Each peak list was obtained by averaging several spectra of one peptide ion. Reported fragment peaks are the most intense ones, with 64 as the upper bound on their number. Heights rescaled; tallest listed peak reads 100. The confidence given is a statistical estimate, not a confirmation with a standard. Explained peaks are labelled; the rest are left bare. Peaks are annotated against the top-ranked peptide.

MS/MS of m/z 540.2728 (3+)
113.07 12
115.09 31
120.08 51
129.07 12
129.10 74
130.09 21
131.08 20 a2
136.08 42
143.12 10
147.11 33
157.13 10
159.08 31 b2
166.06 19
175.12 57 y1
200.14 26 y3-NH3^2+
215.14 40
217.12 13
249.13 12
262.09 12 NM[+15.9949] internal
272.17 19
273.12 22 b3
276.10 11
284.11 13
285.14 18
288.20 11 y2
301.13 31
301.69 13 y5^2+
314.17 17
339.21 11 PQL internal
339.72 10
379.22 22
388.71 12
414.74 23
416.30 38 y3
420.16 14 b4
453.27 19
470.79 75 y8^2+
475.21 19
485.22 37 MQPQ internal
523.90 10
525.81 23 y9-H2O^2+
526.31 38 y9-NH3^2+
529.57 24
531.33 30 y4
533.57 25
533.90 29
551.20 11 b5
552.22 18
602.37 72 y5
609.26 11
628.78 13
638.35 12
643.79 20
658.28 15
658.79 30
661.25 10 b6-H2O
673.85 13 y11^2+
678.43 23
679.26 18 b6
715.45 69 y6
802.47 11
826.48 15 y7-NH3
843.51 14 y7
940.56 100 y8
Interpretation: TGNM[+15.9949]MQPQLADKIR (confidence 80%); else TGNMM[+15.9949]QPQLADKIR (confidence 15%)
Too few site-determining ions to place the modification firmly.
Protein match: Valine--tRNA ligase (valS, P07118)
Location: 582-595
Taxon: Escherichia coli

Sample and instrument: organism=Escherichia coli. Tandem mass spectra were obtained by HCD.